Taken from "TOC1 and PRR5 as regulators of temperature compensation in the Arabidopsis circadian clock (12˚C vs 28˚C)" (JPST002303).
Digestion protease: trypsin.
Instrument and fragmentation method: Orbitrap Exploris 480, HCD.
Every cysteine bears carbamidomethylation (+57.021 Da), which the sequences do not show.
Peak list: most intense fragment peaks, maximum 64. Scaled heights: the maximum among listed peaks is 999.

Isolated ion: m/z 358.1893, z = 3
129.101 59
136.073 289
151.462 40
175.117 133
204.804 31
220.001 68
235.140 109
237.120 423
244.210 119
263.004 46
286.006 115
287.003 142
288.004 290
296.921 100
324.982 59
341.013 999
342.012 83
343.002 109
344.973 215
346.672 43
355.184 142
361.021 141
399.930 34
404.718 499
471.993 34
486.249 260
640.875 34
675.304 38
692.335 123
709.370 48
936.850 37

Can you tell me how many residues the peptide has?
8 residues long.

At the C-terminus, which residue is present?
That is arginine (R).

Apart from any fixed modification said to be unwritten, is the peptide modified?
No, none to report.

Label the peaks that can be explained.
136.073 immonium Y, 175.117 y1, 237.120 a2, 346.672 y5-NH3²⁺, 355.184 y5²⁺, 404.718 y6²⁺, 486.249 y7²⁺, 692.335 y5-NH3, 709.370 y5

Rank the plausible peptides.
- TYVNTYRR (99%)